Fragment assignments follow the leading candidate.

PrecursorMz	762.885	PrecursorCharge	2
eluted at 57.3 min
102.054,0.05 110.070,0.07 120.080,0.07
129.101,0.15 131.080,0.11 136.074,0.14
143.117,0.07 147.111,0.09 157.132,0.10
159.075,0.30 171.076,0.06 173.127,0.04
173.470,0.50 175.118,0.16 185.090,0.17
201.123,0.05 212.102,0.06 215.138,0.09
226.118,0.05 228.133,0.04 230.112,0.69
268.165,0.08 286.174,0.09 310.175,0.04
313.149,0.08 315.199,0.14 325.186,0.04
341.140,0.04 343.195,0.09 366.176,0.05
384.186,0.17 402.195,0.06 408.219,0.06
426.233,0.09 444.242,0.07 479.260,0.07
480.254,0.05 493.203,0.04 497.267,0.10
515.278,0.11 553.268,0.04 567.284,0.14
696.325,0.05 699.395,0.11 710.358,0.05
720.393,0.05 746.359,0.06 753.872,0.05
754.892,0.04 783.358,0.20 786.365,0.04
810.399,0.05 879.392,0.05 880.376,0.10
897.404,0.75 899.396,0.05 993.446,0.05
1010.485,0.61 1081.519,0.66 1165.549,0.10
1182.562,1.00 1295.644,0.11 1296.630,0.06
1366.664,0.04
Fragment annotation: 175.118 is y1, 480.254 is y4, 567.284 is y5, 696.325 is y6, 783.358 is y7, 897.404 is y8, 1010.485 is y9, 1081.519 is y10, 1182.562 is y11, 1295.644 is y12, 159.075 is b2, 230.112 is b3, 343.195 is b4, 444.242 is b5, 515.278 is b6, 879.392 is y8-18, 880.376 is y8-17, 1165.549 is y11-17, 710.358 is y14-18^2+, 212.102 is b3-18, 325.186 is b4-18, 426.233 is b5-18, 497.267 is b6-18, 131.080 is a2, 315.199 is a4, 753.872 is precursor-18^2+, 215.138 is internal IT, 228.133 is internal LN, 268.165 is internal AIT-18, 286.174 is internal AIT, 102.054 is Imm-E, 120.080 is Imm-F
Proposed peptide: SAAITALNSESSFAR
Reliability: 99%
Chemical formula: C64H105N19O24 | Monoisotopic mass: 1523.7580 Da | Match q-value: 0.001 | Termini: one end was not made by the enzyme | Order taken from the database: S1-A2, S12-A14

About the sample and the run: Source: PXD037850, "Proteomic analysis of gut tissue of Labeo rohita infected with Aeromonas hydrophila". Origin (species): Labeo rohita. Experimental condition: material: intestine tissue; treatment: vehicle (PBS injection); time: 48 hours post infection. Digestion: trypsin. Fragment spectra were generated by HCD and measured on Orbitrap Fusion.